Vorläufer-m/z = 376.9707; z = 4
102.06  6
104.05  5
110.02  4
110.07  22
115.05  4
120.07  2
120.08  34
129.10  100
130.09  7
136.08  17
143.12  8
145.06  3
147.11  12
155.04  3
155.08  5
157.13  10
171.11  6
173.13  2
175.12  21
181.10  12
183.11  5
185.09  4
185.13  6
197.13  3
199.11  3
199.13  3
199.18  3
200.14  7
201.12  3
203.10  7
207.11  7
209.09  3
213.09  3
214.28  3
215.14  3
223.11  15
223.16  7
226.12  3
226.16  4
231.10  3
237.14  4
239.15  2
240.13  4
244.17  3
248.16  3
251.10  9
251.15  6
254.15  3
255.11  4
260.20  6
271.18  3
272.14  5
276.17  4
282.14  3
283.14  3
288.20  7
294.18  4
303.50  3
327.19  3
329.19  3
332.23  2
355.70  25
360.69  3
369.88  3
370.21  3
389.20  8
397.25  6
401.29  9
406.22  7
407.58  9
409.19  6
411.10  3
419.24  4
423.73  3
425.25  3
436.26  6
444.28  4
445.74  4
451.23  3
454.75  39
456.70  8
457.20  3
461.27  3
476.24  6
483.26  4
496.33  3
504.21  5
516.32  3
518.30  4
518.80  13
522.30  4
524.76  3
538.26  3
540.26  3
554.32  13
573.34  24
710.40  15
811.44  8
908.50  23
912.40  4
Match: NGLLAKPTHGDIIR (confidence 0.99)
Mods: none
Elemental formula: C66H113N21O19
Calculated monoisotopic mass: 1503.8522 Da
Explained intensity: 34%
Bond coverage: 11 of 13
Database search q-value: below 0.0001
Neutral mass: 1503.854 Da
Order taken from the database: N1-L3
Fragment annotation: {"y1": 175.12, "y2": 288.20, "y3": 401.29, "y4": 516.32, "y5": 573.34, "y6": 710.40, "y6++": 355.70, "y7": 811.44, "y7++": 406.22, "y8": 908.50, "y8++": 454.75, "y8+++": 303.50, "y9++": 518.80, "y10++": 554.32, "y10+++": 369.88, "y11+++": 407.58, "y2-NH3": 271.18, "y8-H2O++": 445.74, "b2-NH3": 155.04, "Imm-H": 110.07}

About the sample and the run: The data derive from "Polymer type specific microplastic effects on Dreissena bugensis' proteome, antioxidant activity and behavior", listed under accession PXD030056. The sample originates from Dreissena rostriformis bugensis. Recorded for this sample: material: digestive gland. The peptides come from proteins digested with trypsin. What were the spectra measured on? Q Exactive HF-X.